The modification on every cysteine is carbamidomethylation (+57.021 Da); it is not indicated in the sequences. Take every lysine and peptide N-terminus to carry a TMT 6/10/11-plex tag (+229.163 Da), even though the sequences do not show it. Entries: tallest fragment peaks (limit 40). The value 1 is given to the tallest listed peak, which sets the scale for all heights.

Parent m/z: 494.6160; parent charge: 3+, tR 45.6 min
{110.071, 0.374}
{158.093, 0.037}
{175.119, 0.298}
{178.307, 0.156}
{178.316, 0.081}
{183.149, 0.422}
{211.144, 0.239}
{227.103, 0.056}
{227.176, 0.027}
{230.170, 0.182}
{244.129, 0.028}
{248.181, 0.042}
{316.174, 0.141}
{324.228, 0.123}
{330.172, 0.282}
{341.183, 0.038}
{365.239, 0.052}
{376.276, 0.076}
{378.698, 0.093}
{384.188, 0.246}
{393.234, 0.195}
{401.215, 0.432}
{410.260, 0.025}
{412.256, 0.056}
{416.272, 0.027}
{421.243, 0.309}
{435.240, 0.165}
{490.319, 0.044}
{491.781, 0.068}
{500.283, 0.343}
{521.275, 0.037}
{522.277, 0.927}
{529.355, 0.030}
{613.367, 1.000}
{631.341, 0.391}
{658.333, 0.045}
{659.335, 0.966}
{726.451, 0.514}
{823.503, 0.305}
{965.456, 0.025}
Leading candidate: YEHPLLVPER (high, 99%)
Monoisotopic mass: 1480.8241 Da
Explained intensity: 88%
Order not fixed by the main ion series: P8-E9
Matched peaks:
{110.071, 0.374} Imm-H
{158.093, 0.037} y(1)-NH3
{175.119, 0.298} y(1)
{178.307, 0.156} ?
{178.316, 0.081} ?
{183.149, 0.422} internal-PL-CO
{211.144, 0.239} internal-PL
{227.103, 0.056} internal-PE
{227.176, 0.027} internal-LL
{230.170, 0.182} cleaved tag
{244.129, 0.028} ?
{248.181, 0.042} ?
{316.174, 0.141} ?
{324.228, 0.123} internal-PLL
{330.172, 0.282} b(3)++
{341.183, 0.038} ?
{365.239, 0.052} a(1)
{376.276, 0.076} ?
{378.698, 0.093} b(4)++
{384.188, 0.246} y(3)-NH3
{393.234, 0.195} b(1)
{401.215, 0.432} y(3)
{410.260, 0.025} ?
{412.256, 0.056} y(7)++
{416.272, 0.027} ?
{421.243, 0.309} ?
{435.240, 0.165} b(5)++
{490.319, 0.044} ?
{491.781, 0.068} b(6)++
{500.283, 0.343} y(4)
{521.275, 0.037} ?
{522.277, 0.927} b(2)
{529.355, 0.030} ?
{613.367, 1.000} y(5)
{631.341, 0.391} a(3)
{658.333, 0.045} ?
{659.335, 0.966} b(3)
{726.451, 0.514} y(6)
{823.503, 0.305} y(7)
{965.456, 0.025} ?

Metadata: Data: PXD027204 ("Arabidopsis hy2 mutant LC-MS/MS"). Sample species: Arabidopsis thaliana. Sample details: strain: Col-4; material: seedlings; genotype: wild type; medium: half-strength Murashige and Skoog, 1% sucrose, agar; fraction: 5. Cleaved with trypsin. Setup: Orbitrap Fusion Lumos, HCD.